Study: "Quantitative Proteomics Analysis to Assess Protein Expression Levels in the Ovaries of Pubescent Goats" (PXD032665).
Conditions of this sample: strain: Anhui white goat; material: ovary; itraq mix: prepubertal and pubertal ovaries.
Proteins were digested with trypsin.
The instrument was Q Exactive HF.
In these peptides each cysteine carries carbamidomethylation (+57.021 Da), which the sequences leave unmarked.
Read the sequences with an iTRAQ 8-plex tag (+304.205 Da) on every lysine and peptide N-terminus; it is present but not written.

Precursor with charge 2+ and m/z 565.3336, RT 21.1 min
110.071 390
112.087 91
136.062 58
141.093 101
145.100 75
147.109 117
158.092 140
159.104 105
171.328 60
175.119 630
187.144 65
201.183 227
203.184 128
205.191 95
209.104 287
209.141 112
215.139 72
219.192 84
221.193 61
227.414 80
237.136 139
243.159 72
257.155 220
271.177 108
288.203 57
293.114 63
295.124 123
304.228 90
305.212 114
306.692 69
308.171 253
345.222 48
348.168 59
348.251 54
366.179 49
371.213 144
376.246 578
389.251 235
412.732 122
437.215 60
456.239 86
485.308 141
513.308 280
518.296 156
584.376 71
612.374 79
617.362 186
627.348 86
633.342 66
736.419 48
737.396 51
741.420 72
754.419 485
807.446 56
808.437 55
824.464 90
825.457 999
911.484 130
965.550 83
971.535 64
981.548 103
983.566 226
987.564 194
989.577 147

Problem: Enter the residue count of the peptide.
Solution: 7 residues in total.

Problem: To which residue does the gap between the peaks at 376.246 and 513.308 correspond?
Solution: gap=137.062; residue=histidine (H); residue mass=137.059

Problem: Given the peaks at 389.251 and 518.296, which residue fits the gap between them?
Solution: Observed 129.045, residue mass 129.043, matched to glutamate (E).

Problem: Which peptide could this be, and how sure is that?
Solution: AHVETLR (confidence 99%)

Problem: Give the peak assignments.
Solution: Imm-H = 110.071 | Imm-R-NH3 = 112.087 | y1-NH3 = 158.092 | y1 = 175.119 | internal TL-CO = 187.144 | internal HV-CO = 209.141 | internal TL = 215.139 | internal HV = 237.136 | y2-NH3 = 271.177 | y2 = 288.203 | tag ion = 305.212 | internal HVE-H2O = 348.168 | a1 = 348.251 | internal HVE = 366.179 | b4²⁺ = 371.213 | b1 = 376.246 | y3 = 389.251 | b5-H2O²⁺ = 412.732 | a2 = 485.308 | b2 = 513.308 | y4 = 518.296 | a3 = 584.376 | b3 = 612.374 | y5 = 617.362 | y6-H2O = 736.419 | y6-NH3 = 737.396 | b4 = 741.420 | y6 = 754.419 | b5-H2O = 824.464

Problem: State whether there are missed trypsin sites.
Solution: No.

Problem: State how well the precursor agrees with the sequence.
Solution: With a calculated m/z of 565.3352, the error comes to -2.8 ppm.

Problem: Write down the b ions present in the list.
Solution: b1, b2, b3 and b4.